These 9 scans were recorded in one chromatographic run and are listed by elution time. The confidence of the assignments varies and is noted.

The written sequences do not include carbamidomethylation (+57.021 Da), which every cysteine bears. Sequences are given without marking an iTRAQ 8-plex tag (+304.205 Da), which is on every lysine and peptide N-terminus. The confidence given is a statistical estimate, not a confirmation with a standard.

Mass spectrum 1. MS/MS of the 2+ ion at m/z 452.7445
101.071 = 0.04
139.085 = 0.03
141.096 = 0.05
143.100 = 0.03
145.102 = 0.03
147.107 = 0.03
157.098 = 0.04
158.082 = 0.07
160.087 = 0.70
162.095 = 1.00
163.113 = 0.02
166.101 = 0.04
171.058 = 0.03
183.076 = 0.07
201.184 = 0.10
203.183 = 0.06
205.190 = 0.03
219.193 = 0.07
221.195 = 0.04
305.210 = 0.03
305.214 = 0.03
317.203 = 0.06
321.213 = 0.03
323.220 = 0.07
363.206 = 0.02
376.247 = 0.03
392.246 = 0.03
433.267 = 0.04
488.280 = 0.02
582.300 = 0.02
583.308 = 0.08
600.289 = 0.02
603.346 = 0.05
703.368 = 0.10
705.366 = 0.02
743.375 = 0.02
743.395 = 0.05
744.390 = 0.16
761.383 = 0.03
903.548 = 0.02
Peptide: not identified

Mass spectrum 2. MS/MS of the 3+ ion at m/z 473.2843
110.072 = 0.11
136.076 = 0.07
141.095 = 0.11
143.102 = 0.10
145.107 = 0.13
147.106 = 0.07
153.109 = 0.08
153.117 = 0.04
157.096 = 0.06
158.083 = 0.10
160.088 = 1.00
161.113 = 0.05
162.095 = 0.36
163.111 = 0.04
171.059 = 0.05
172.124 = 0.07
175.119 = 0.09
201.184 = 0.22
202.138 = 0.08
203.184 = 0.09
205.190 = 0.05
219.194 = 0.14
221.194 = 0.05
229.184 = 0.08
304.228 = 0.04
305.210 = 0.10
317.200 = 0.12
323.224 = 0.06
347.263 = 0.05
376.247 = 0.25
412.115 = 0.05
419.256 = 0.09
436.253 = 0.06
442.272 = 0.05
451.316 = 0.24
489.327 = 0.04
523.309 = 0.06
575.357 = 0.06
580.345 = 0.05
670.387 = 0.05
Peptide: no reliable match

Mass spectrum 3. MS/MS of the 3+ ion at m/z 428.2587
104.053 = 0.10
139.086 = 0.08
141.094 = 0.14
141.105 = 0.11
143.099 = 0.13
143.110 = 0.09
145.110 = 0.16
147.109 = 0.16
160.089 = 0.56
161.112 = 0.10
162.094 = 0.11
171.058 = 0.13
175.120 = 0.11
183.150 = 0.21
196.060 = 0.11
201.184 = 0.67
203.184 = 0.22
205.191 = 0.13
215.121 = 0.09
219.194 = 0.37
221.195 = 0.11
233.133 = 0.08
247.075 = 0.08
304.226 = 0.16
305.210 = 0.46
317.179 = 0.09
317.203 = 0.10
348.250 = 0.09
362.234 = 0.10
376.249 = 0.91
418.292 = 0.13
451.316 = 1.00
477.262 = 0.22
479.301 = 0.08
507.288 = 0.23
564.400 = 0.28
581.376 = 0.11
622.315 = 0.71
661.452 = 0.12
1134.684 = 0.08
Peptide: unknown

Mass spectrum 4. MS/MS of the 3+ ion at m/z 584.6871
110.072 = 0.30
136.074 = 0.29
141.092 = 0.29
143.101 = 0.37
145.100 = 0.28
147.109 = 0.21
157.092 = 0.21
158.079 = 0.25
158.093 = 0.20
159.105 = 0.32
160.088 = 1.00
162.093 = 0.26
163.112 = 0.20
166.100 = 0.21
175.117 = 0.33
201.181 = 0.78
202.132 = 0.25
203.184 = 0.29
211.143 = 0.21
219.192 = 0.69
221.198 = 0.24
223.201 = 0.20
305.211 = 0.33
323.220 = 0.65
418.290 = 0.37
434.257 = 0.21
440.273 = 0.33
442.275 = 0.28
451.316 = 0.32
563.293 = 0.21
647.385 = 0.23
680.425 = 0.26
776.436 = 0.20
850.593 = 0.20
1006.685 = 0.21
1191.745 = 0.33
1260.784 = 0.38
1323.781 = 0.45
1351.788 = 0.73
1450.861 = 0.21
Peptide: IKGVGGACVLVA (low)
Assigned peaks:
110.072 = 0.30 "unassigned"
136.074 = 0.29 "unassigned"
141.092 = 0.29 "unassigned"
143.101 = 0.37 "unassigned"
145.100 = 0.28 "unassigned"
147.109 = 0.21 "unassigned"
157.092 = 0.21 "unassigned"
158.079 = 0.25 "unassigned"
158.093 = 0.20 "unassigned"
159.105 = 0.32 "unassigned"
160.088 = 1.00 "unassigned"
162.093 = 0.26 "unassigned"
163.112 = 0.20 "unassigned"
166.100 = 0.21 "unassigned"
175.117 = 0.33 "unassigned"
201.181 = 0.78 "unassigned"
202.132 = 0.25 "unassigned"
203.184 = 0.29 "unassigned"
211.143 = 0.21 "unassigned"
219.192 = 0.69 "unassigned"
221.198 = 0.24 "unassigned"
223.201 = 0.20 "unassigned"
305.211 = 0.33 "tag ion"
323.220 = 0.65 "unassigned"
418.290 = 0.37 "b1"
434.257 = 0.21 "unassigned"
440.273 = 0.33 "unassigned"
442.275 = 0.28 "unassigned"
451.316 = 0.32 "unassigned"
563.293 = 0.21 "unassigned"
647.385 = 0.23 "unassigned"
680.425 = 0.26 "unassigned"
776.436 = 0.20 "unassigned"
850.593 = 0.20 "b2"
1006.685 = 0.21 "b4"
1191.745 = 0.33 "b7"
1260.784 = 0.38 "unassigned"
1323.781 = 0.45 "unassigned"
1351.788 = 0.73 "b8"
1450.861 = 0.21 "b9"

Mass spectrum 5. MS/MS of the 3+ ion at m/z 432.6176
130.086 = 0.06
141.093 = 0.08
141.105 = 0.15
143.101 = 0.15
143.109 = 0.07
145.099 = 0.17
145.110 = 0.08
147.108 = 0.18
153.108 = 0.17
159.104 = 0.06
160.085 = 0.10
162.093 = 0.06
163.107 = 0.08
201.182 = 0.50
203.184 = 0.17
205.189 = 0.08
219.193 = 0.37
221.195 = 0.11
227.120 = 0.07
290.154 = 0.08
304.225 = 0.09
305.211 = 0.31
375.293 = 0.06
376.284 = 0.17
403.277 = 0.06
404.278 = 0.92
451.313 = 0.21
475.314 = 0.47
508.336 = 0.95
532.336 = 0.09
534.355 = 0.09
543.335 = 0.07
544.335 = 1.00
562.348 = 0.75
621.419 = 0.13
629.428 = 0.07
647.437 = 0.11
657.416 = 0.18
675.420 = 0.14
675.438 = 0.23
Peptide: VASLLGK (fairly high)
Calculated mass: 1294.8434 Da | Mass error: -9.6 ppm | Order not shown by the fragments: none
Assigned peaks:
130.086 = 0.06 "unassigned"
141.093 = 0.08 "unassigned"
141.105 = 0.15 "unassigned"
143.101 = 0.15 "unassigned"
143.109 = 0.07 "unassigned"
145.099 = 0.17 "unassigned"
145.110 = 0.08 "unassigned"
147.108 = 0.18 "unassigned"
153.108 = 0.17 "unassigned"
159.104 = 0.06 "unassigned"
160.085 = 0.10 "unassigned"
162.093 = 0.06 "unassigned"
163.107 = 0.08 "unassigned"
201.182 = 0.50 "unassigned"
203.184 = 0.17 "unassigned"
205.189 = 0.08 "unassigned"
219.193 = 0.37 "unassigned"
221.195 = 0.11 "unassigned"
227.120 = 0.07 "unassigned"
290.154 = 0.08 "unassigned"
304.225 = 0.09 "unassigned"
305.211 = 0.31 "tag ion"
375.293 = 0.06 "unassigned"
376.284 = 0.17 "a1"
403.277 = 0.06 "unassigned"
404.278 = 0.92 "b1"
451.313 = 0.21 "y1"
475.314 = 0.47 "b2"
508.336 = 0.95 "y2"
532.336 = 0.09 "unassigned"
534.355 = 0.09 "a3"
543.335 = 0.07 "unassigned"
544.335 = 1.00 "b3-H2O"
562.348 = 0.75 "b3"
621.419 = 0.13 "y3"
629.428 = 0.07 "unassigned"
647.437 = 0.11 "unassigned"
657.416 = 0.18 "b4-H2O"
675.420 = 0.14 "unassigned"
675.438 = 0.23 "unassigned"

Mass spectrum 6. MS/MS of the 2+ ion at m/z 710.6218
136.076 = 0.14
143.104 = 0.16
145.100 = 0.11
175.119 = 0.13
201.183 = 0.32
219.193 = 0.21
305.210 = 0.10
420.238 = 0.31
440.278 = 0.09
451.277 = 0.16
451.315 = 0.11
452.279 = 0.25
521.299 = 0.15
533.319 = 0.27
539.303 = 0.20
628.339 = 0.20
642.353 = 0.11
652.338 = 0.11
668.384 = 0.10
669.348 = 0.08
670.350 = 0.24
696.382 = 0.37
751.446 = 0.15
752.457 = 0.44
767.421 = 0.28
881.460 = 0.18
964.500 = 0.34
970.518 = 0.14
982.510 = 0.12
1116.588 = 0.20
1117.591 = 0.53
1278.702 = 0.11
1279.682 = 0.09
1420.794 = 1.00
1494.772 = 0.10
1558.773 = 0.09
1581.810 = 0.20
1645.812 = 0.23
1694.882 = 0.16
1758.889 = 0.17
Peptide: unassigned

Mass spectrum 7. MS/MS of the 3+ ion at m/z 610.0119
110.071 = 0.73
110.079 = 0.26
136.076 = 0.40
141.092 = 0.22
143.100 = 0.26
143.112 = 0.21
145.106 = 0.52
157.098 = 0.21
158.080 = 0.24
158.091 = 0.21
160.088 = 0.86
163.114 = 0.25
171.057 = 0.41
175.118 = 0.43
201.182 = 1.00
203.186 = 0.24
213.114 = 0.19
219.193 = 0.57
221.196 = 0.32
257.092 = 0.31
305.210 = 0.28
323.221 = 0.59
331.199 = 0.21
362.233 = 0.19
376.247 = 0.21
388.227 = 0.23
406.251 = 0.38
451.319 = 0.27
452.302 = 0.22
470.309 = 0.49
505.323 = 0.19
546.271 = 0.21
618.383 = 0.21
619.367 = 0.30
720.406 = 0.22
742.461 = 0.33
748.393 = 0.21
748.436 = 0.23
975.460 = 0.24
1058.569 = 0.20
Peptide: unidentified

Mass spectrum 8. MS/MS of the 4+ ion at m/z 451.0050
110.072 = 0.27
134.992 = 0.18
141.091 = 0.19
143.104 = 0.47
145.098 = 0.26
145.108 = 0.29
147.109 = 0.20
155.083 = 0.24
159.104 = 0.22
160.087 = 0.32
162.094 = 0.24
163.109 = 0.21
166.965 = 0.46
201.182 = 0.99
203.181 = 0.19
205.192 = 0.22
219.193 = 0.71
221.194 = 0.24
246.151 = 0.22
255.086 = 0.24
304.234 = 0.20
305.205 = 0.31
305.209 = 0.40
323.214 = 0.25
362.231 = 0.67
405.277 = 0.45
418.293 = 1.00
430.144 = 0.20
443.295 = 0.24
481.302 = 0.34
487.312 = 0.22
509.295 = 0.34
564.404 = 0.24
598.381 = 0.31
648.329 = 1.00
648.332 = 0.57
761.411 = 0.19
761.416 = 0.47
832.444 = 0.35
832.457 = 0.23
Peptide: unidentified

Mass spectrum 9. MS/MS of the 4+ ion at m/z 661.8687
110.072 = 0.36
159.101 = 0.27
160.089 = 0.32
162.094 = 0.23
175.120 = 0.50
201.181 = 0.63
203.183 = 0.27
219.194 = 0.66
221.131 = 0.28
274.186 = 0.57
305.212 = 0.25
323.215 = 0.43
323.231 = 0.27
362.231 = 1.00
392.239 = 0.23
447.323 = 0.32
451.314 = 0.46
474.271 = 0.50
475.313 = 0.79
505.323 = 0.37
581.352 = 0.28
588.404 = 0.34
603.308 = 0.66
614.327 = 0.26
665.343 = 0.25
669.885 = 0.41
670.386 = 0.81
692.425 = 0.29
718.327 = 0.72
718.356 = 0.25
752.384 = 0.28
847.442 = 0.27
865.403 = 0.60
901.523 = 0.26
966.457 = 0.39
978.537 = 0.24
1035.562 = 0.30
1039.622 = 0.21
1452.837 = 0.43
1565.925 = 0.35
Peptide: unidentified

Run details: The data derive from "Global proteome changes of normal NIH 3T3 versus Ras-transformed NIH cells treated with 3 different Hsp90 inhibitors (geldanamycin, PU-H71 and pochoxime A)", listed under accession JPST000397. The biological source of the sample is Mus musculus. Recorded for this sample: material: cultured fibroblast cells; time: 24 h treatment; medium: DMEM with 10% fetal bovine serum; mixed in run: normal NIH-3T3 and Ras-transformed NIH-3T3 cells treated with vehicle (DMSO), geldanamycin, PU-H71 or pochoxime A. Enzymatic digestion was performed using trypsin. Mass spectrometer: TripleTOF 5600.